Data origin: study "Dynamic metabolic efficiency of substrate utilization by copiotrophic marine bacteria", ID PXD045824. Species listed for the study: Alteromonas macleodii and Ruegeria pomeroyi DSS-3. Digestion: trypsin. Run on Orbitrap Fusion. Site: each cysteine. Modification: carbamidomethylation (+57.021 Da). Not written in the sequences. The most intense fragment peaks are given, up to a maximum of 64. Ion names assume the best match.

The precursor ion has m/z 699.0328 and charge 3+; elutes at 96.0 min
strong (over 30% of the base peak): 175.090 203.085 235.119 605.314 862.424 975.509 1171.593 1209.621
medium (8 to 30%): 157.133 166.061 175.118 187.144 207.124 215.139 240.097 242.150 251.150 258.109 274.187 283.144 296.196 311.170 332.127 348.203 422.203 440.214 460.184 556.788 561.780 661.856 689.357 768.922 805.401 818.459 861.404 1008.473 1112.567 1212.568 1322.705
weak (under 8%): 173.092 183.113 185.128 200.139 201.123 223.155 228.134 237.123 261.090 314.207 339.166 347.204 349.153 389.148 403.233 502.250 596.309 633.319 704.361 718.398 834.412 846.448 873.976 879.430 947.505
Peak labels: 175.118: y1, 274.187: y2, 403.233: y3, 633.319: y5, 704.361: y6, 805.401: y7, 862.424: y8, 975.509: y9, 1112.567: y10, 556.788: y10^2+, 1209.621: y11, 605.314: y11^2+, 1322.705: y12, 661.856: y12^2+, 718.398: y13^2+, 768.922: y14^2+, 818.459: y15^2+, 203.085: b2, 332.127: b3, 460.184: b4, 596.309: y11-H2O^2+, 873.976: y16-NH3^2+, 175.090: a2, 173.092: int TA, 183.113: int VT-H2O, 187.144: int TL-CO, 200.139: int QV-CO, 201.123: int VT, 207.124: int PH-CO, 215.139: int TL, 223.155: int HL-CO, 228.134: int QV, 235.119: int PH, 240.097: int EQ-H2O, 251.150: int HL, 258.109: int EQ, 261.090: int ME, 296.196: int VTL-H2O, 314.207: int VTL, 348.203: int LPH, 389.148: int MEQ
Likeliest peptide: AMEQVTLLPHLGTATEEVR
Conf.: 99%
Other contenders: none
Modifications: none | Molecular formula: C90H151N25O30S | Explained intensity: 78% | Backbone bonds with an ion: 16 of 18 | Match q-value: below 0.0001 | From protein: D-isomer specific 2-hydroxyacid dehydrogenase family protein (SPO0913, Q5LUY9) | Protein positions: 274-292 | Organism: Ruegeria pomeroyi | Neutral mass: 2094.077 Da